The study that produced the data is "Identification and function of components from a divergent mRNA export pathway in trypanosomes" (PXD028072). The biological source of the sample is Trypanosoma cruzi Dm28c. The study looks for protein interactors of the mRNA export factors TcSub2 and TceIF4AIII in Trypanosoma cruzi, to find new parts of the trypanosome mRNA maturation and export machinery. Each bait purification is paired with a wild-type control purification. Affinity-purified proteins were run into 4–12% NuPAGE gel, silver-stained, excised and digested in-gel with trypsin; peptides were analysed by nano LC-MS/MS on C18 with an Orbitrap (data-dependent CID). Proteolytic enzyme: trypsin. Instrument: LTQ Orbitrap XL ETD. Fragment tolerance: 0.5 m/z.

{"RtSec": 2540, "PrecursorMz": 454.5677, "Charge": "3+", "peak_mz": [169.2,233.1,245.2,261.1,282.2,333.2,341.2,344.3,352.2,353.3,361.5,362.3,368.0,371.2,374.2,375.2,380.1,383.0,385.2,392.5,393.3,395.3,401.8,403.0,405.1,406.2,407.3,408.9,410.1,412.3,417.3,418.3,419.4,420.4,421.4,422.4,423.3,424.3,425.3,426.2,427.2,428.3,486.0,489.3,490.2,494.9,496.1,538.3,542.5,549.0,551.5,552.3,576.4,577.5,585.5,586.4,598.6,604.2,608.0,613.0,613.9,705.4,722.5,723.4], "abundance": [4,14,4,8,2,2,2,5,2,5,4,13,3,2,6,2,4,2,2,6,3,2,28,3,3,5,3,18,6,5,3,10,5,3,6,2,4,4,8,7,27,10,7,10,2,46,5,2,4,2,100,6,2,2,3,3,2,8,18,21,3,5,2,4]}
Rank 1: M(ox)LLDAPTDRWK
Estimated confidence: 99%
Formula: C60H96N16O18S; Calculated mass: 1360.6809 Da; Mass error: +0.3 ppm; Share of listed intensity explained: 46%; Protein match: Importin N-terminal domain-containing protein (TCDM_07317, V5BAA2); Position in protein: 126-136
Assigned peaks:
- 233.1: a2
- 261.1: b2
- 333.2: y2
- 374.2: b3
- 401.8: y6²⁺
- 489.3: y3 or b4
- 494.9: y8²⁺
- 551.5: y9²⁺
- 608.0: y10²⁺
- 705.4: y5